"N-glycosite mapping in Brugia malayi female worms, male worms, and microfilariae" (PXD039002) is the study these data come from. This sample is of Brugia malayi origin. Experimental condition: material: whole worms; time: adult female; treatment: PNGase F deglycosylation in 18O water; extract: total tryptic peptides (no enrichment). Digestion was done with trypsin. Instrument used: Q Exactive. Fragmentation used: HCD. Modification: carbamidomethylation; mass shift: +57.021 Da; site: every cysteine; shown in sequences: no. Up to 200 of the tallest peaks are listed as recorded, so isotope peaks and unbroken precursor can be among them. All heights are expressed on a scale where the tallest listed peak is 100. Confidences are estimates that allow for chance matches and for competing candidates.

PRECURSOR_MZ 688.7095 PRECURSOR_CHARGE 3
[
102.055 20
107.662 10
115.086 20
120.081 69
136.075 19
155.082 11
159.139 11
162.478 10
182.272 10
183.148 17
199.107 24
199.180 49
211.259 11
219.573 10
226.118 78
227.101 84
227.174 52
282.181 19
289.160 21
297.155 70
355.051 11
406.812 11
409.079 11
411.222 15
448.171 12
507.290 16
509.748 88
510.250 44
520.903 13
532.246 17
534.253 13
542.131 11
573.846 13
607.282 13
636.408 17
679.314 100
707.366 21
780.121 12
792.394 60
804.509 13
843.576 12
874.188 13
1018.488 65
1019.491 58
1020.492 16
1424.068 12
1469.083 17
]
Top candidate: ILLPQAPLAEPEIFNENR
Match confidence: probable
Other possibilities: -
Modifications: none; Calculated mass: 2063.1051 Da; Precursor error: +0.7 ppm; Bond coverage: 7 of 17; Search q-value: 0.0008; From protein: BMA-SNF-1, isoform a (bma-snf-1, A0A0K0JLY7); Observed mass: 2063.107 Da; Order not shown by the fragments: L3-A6, P7-E10, P11-E12, N15-E16, N17-R18
Peak assignments: [(679.314, "y5"), (509.748, "y8++"), (227.101, "internal EP"), (226.118, "internal PQ"), (297.155, "internal PQA"), (120.081, "Imm-F"), (1018.488, "y8"), (792.394, "y6"), (1019.491, "y8 iso1"), (227.174, "b2"), (199.180, "a2"), (510.250, "y8++ iso1"), (199.107, "internal EP-CO"), (289.160, "y2"), (102.055, "Imm-E"), (282.181, "internal APL"), (532.246, "y4"), (636.408, "b6"), (507.290, "internal PQAPL"), (1020.492, "y8 iso2"), (411.222, "internal PLAE")]